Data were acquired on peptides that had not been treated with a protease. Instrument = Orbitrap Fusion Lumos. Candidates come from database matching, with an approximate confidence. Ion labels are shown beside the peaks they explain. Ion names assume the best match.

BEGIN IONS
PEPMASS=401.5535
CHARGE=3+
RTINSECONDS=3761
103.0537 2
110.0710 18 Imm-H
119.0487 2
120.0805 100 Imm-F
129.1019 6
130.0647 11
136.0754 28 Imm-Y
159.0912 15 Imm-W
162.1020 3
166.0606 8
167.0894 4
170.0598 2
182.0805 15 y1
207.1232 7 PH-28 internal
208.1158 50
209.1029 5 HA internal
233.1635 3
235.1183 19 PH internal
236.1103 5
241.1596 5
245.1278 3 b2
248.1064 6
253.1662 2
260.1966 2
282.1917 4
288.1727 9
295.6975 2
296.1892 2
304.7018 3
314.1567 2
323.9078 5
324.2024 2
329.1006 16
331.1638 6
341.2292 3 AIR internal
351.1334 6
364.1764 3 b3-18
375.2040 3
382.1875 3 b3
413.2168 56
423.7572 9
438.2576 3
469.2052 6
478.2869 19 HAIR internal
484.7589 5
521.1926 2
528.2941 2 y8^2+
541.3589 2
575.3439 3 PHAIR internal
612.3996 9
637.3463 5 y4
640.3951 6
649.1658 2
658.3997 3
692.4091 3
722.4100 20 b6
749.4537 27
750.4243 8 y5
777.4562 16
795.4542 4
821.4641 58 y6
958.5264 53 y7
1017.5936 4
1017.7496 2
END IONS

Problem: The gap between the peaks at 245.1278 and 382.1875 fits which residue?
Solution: The peaks are 137.0597 apart, matching histidine (H) with residue mass 137.0589.

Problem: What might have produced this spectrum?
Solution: FPHAIRIWY (prob. 0.99)

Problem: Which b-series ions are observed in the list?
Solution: b2, b3 and b6.